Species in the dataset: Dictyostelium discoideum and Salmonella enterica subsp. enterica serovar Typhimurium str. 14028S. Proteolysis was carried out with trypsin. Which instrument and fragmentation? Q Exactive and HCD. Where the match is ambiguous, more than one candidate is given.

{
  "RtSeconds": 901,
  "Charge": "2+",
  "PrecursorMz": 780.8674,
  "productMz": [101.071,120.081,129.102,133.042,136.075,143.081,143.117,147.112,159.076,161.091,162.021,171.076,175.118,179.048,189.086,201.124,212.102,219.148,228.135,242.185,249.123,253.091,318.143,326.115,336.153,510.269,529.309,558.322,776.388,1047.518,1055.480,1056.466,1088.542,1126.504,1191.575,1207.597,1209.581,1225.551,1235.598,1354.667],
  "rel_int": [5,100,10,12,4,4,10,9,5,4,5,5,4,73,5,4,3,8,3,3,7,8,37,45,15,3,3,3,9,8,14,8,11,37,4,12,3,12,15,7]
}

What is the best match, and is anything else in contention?
STFVANRPNTFFC[+57.0215]
Match confidence: 0.99

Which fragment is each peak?
120.08 is imm(F) | 133.04 is imm(C(cam)) | 161.09 is a(2) | 171.08 is b(2)-18 | 179.05 is y(1) | 189.09 is b(2) | 212.10 is int. PN | 249.12 is int. TF | 318.14 is b(3)-18 | 326.12 is y(2) | 336.15 is b(3) | 1088.54 is b(10) | 1126.50 is y(9)

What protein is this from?
Large ribosomal subunit protein eL20 (rpl18a, Q54MK8, Dictyostelium discoideum), residues 159 to 171.

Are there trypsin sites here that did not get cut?
Zero.

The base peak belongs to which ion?
The identity of the m/z 120.081 peak is imm(F): the immonium ion of phenylalanine.

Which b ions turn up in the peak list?
b2, b3 and b10.